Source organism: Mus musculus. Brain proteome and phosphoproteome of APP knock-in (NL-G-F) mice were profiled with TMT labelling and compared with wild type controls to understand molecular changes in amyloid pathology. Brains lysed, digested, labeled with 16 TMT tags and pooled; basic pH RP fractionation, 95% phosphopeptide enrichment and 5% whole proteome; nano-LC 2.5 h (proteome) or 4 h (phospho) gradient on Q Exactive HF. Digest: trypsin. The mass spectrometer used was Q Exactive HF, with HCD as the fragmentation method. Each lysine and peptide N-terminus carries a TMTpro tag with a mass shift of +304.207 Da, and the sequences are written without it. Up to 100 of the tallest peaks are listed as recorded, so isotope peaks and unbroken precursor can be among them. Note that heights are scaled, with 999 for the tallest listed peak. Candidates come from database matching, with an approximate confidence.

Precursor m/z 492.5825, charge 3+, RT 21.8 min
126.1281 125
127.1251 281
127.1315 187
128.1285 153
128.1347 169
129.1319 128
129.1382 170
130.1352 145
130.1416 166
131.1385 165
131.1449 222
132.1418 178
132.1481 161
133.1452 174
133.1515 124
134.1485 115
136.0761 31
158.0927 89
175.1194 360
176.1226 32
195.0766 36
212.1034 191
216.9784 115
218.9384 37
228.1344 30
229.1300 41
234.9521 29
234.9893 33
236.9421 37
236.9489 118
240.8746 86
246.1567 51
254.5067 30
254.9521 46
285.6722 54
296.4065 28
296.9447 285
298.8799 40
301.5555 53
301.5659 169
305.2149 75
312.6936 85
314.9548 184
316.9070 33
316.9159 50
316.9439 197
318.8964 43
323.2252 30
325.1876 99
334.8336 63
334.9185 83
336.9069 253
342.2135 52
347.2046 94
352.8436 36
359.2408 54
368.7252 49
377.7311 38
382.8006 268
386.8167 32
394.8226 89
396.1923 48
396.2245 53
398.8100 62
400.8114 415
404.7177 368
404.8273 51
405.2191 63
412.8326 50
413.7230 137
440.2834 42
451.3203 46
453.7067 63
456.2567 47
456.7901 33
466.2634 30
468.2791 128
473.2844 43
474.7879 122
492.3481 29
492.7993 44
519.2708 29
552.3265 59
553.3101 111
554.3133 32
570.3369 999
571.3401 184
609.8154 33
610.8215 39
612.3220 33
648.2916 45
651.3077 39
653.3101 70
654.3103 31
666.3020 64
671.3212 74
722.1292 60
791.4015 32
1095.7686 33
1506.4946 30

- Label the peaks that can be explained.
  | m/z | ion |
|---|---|
| 126.1281 | tag reporter |
| 127.1251 | tag reporter |
| 127.1315 | tag reporter |
| 128.1285 | tag reporter |
| 128.1347 | tag reporter |
| 129.1319 | tag reporter |
| 129.1382 | tag reporter |
| 130.1352 | tag reporter |
| 130.1416 | tag reporter |
| 131.1385 | tag reporter |
| 131.1449 | tag reporter |
| 132.1418 | tag reporter |
| 132.1481 | tag reporter |
| 133.1452 | tag reporter |
| 133.1515 | tag reporter |
| 134.1485 | tag reporter |
| 136.0761 | imm(Y) |
| 158.0927 | y1-NH3 |
| 175.1194 | y1 |
| 176.1226 | y1 13C |
| 229.1300 | y2-NH3 |
| 246.1567 | y2 |
| 285.6722 | y5^2 |
| 305.2149 | cleaved tag |
| 312.6936 | b2^2 |
| 325.1876 | internal PNL |
| 342.2135 | y3-NH3 |
| 347.2046 | b3-H3PO4^2 |
| 359.2408 | y3 |
| 396.1923 | b3^2 |
| 396.2245 | internal PNLA |
| 404.7177 | b4-H3PO4^2 |
| 405.2191 | b4-H3PO4^2 13C |
| 440.2834 | a1 |
| 453.7067 | b4^2 |
| 456.2567 | y4-NH3 |
| 468.2791 | b1 |
| 473.2844 | y4 |
| 553.3101 | y5-NH3 |
| 554.3133 | y5-NH3 13C |
| 570.3369 | y5 |
| 571.3401 | y5 13C |

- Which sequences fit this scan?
  1. YRS(+79.97)DPNLAR [99%]

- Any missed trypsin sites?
  Missed cleavages: 1; C-terminal to R2.

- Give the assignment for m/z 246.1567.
  The peak at m/z 246.1567 is y2: the last 2 residues (AR), charge 1+.